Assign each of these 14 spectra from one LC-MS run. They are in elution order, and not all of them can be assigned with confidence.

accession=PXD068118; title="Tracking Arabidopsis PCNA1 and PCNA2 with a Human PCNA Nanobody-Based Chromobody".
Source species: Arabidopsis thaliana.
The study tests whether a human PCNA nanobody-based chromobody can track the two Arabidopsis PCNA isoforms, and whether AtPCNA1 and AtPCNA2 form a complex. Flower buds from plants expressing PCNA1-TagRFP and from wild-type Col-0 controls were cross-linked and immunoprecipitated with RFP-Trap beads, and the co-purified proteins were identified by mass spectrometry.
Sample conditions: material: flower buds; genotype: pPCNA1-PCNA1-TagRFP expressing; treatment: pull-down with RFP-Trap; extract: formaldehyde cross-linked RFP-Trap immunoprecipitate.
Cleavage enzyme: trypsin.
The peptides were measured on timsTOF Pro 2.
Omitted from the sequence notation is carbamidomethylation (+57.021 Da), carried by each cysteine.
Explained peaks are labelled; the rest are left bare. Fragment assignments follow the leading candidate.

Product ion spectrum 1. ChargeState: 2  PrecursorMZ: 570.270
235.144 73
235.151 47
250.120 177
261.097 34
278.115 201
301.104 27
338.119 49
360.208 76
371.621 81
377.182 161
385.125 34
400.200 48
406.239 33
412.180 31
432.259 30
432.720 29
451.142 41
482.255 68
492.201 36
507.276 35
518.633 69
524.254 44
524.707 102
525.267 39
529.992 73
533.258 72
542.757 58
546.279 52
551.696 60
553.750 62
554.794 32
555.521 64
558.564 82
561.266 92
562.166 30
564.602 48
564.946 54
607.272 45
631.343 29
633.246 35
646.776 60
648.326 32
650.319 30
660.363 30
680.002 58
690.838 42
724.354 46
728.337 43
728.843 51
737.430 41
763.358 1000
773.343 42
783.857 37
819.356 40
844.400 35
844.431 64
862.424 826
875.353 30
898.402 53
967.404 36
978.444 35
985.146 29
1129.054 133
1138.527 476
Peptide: no confident match

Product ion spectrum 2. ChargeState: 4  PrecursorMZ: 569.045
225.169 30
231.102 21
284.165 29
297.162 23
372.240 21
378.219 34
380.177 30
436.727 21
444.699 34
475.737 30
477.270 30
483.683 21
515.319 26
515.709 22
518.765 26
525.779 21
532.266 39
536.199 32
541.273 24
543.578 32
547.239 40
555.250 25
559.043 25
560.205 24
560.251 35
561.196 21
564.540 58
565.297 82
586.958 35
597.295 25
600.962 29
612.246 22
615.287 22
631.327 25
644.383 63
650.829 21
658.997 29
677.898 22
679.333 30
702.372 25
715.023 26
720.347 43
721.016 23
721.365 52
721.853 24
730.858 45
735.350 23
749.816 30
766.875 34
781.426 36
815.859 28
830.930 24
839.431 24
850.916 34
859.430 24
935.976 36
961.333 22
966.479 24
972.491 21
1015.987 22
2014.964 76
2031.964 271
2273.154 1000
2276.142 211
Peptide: no reliable match

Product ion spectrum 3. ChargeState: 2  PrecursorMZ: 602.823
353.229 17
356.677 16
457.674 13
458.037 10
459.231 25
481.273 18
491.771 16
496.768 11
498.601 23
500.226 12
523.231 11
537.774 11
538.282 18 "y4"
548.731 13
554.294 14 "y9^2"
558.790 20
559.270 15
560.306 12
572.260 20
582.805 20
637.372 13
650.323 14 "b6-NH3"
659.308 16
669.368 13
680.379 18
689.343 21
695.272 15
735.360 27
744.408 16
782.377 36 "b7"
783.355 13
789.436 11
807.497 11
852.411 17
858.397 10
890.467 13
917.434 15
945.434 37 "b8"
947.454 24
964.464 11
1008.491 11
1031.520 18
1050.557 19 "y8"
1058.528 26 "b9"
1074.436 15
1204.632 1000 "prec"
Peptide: [Delta:H(2)C(2)]-AGDQIRDYIK 35%

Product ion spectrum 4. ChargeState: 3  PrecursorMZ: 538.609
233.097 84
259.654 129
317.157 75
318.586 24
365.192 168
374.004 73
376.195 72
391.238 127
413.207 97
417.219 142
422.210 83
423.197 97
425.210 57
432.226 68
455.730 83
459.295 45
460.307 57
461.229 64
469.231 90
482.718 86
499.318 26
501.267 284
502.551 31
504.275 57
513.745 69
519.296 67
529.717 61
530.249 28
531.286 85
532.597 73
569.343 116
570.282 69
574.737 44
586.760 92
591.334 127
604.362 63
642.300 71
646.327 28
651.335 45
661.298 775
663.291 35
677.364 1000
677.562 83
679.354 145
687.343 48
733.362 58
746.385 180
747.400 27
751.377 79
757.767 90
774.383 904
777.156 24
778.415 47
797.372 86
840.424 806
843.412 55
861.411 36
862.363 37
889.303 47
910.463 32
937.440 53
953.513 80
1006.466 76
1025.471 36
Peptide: unassigned

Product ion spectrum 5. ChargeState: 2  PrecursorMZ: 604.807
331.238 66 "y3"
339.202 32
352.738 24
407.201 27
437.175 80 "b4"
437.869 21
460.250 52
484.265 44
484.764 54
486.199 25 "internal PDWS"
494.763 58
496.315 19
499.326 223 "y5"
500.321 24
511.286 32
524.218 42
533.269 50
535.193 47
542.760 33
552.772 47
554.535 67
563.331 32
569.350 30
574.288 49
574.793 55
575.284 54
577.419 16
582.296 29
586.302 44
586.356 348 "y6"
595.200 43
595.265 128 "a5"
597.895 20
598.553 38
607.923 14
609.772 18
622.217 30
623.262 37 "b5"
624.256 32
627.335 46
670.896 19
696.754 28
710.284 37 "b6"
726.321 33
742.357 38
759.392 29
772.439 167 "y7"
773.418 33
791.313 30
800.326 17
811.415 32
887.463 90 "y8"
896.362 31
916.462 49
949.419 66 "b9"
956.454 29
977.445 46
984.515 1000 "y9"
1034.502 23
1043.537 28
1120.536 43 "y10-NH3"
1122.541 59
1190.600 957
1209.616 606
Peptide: AH[Oxidation]PDWSPAAIK 75%

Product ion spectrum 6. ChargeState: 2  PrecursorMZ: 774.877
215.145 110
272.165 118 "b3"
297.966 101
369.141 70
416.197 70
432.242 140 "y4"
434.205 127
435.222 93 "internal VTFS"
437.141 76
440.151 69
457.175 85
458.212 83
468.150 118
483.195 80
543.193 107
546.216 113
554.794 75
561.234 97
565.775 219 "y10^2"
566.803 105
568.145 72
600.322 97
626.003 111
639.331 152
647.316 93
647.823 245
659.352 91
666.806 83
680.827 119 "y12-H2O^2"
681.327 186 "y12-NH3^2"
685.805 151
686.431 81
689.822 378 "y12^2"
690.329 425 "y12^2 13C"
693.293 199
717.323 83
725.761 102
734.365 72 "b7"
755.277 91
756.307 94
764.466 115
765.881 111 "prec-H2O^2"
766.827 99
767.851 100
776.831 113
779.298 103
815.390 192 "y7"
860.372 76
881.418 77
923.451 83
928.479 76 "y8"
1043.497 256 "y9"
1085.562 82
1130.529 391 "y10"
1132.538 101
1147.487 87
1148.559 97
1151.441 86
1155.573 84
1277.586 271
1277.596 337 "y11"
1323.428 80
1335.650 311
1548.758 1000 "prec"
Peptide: AVTFSDLH[Oxidation]TEEGVK 70%

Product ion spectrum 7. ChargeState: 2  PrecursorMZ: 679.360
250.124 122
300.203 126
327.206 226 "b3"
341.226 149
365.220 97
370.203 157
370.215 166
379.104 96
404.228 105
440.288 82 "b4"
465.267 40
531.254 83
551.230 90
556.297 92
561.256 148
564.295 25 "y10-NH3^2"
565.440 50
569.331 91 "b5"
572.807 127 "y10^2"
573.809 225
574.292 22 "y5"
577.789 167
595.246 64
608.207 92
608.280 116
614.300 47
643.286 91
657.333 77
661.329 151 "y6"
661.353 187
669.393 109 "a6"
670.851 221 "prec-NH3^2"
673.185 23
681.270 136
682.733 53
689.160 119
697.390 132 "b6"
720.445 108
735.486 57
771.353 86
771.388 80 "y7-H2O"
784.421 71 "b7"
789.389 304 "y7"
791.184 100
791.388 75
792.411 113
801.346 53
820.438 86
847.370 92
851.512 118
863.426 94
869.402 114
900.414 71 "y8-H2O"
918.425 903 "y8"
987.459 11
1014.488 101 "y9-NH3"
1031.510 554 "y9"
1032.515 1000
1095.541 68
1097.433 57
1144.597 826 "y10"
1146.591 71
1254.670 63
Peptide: NVIIEQSW[Oxidation]GAPK 55%; or NVIIEQSWGAP[Oxidation]K 15%

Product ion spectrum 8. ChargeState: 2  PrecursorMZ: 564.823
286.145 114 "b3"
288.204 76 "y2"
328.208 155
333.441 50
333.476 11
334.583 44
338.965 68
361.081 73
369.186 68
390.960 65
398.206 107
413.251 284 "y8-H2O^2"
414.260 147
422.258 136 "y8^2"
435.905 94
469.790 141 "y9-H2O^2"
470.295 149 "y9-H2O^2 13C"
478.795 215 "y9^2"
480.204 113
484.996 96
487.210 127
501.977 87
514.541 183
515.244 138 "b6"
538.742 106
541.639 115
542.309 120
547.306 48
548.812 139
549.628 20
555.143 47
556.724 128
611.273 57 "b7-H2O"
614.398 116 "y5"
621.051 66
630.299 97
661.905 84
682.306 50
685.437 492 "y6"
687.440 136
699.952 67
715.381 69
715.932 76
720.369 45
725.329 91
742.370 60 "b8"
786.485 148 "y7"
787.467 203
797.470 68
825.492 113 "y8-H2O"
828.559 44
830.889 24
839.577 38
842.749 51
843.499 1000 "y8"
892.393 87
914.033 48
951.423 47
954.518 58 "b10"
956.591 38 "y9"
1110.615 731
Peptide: GDIGTANIVLR 99%
Theoretical neutral mass: 1127.6299 Da
Cleavage: one end was not made by the enzyme

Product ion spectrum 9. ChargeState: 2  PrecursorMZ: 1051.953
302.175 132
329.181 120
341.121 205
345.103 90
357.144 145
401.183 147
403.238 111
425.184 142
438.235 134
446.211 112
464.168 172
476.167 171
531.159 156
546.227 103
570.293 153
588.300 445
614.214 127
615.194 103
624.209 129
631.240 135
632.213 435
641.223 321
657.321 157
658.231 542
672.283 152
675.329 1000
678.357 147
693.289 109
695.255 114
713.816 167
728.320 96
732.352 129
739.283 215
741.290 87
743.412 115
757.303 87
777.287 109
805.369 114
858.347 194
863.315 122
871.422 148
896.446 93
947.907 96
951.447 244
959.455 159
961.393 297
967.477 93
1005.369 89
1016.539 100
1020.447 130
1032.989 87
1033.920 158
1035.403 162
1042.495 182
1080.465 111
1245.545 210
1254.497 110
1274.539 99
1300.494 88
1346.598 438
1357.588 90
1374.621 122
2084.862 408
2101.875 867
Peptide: no confident match

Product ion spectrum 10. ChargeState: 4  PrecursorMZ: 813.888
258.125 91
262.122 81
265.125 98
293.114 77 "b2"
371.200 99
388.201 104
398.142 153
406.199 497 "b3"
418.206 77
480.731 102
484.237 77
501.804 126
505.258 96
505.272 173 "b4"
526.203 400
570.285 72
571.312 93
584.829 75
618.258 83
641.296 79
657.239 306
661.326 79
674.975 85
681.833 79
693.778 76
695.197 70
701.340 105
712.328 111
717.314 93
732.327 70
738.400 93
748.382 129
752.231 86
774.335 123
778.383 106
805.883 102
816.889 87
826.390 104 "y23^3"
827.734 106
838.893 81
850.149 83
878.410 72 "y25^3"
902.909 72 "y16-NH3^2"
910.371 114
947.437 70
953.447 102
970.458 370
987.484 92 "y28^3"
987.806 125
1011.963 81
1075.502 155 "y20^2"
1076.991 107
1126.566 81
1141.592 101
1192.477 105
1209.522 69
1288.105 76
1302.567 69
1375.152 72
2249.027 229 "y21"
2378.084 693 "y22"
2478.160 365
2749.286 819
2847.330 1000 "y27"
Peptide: YEIVN[Deamidated]GVVEVEGAAEEVKSEQGEDKSAEEK 65%; or YEIVNGVVEVEGAAEEVKSEQGEDKSAEEK picked at isotope +1 10%

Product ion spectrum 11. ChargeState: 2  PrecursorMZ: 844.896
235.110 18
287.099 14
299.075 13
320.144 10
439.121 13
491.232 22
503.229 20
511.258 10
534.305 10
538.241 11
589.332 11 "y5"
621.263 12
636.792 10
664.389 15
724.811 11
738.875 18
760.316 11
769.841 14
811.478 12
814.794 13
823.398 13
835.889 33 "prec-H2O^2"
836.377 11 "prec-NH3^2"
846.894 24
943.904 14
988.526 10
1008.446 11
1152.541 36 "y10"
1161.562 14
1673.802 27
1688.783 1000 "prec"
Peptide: HN[Deamidated]GNISFDDVTEIAR 50%; or HNGN[Deamidated]ISFDDVTEIAR 5%

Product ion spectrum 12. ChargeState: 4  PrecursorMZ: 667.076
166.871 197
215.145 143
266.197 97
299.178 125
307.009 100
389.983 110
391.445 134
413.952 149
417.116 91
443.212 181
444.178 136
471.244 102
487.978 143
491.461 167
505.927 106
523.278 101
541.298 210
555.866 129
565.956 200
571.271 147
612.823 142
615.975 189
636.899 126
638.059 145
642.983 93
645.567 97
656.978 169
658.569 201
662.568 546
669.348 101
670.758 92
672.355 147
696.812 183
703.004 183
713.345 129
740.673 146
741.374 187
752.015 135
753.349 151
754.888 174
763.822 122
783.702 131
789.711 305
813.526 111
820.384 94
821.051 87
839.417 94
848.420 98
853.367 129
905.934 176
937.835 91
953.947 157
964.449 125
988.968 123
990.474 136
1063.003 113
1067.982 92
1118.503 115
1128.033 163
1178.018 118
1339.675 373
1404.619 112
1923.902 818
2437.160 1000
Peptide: not identified

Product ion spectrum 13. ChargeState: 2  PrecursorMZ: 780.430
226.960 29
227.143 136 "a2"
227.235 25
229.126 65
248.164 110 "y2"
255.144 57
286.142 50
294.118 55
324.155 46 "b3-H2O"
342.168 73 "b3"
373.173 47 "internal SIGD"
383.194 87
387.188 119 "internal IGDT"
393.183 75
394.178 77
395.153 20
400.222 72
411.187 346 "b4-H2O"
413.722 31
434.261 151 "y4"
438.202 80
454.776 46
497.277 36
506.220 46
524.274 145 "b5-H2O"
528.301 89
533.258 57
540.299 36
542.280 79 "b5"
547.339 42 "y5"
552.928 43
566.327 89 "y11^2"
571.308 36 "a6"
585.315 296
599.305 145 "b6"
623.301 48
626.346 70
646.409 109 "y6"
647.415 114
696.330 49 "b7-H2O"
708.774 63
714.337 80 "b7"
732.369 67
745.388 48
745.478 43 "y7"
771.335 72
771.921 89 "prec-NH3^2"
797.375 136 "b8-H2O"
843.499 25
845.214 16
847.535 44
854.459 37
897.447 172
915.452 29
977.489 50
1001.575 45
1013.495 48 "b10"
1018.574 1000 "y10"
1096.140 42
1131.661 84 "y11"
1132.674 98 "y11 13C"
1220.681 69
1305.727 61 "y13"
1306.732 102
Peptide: [Delta:H(2)C(2)]-DLSSIGDTVVISVTK 85%
Theoretical neutral mass: 1558.8454 Da

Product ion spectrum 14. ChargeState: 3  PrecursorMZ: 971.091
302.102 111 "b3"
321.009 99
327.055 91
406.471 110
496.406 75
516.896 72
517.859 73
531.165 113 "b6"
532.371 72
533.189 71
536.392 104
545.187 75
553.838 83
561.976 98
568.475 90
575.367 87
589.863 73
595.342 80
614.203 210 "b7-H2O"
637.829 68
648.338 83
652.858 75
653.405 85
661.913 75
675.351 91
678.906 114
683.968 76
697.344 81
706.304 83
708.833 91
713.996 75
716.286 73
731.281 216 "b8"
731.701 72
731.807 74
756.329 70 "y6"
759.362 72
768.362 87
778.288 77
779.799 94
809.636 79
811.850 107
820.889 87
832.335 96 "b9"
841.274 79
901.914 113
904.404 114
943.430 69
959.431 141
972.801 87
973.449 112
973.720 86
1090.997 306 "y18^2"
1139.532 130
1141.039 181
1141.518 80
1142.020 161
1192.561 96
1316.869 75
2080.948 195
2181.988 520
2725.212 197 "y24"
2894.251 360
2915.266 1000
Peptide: ADDGGDTVTFMFESPTQDKIADFEM[Oxidation]K 35%